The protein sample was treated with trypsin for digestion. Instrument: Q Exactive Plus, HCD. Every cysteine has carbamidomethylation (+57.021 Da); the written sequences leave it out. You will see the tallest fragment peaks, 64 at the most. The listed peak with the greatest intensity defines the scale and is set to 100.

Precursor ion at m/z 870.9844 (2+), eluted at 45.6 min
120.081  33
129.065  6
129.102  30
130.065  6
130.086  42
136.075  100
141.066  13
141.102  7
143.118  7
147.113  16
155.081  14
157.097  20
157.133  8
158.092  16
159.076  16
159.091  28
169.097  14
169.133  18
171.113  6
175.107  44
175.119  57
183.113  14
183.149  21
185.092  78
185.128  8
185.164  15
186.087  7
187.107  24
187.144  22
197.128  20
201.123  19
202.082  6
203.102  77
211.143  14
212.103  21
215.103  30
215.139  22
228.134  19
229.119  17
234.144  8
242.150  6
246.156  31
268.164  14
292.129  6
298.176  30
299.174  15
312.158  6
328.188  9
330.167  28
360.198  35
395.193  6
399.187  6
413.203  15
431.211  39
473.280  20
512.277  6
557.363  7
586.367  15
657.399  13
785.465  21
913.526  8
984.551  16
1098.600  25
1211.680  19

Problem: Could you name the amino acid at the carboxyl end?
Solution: The residue is arginine (R).

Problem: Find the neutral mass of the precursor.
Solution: Result 1739.954 Da; calc: (m/z − 1.00728) × 2.

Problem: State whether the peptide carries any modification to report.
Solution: No, nothing to report.

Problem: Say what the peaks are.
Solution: 175.119 y1 +R; 246.156 y2 +A; 360.198 y3 +N; 473.280 y4 +L; 586.367 y5 +L; 657.399 y6 +A; 785.465 y7 +Q; 913.526 y8 +Q; 984.551 y9 +A; 1098.600 y10 +N; 1211.680 y11 +L; 203.102 b2 +TT; 431.211 b4 +LD; 158.092 y1-NH3; 185.092 b2-H2O; 298.176 b3-H2O; 413.203 b4-H2O; 512.277 b5-H2O; 175.107 a2; 157.133 int AL-CO; 185.128 int AL; 186.087 int NA; 187.107 int DV-CO; 187.144 int TL-CO; 197.128 int TL-H2O; 201.123 int LD-CO; 215.103 int DV; 215.139 int TL; 228.134 int LN; 229.119 int LD; 312.158 int TLD-H2O; 328.188 int LDV; 330.167 int TLD

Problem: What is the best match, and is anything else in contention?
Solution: TTLDVLNAQQALLNAR - confident, 99%

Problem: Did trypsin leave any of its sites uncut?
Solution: No site was missed.

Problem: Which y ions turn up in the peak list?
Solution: y1, y2, y3, y4, y5, y6, y7, y8, y9, y10 and y11.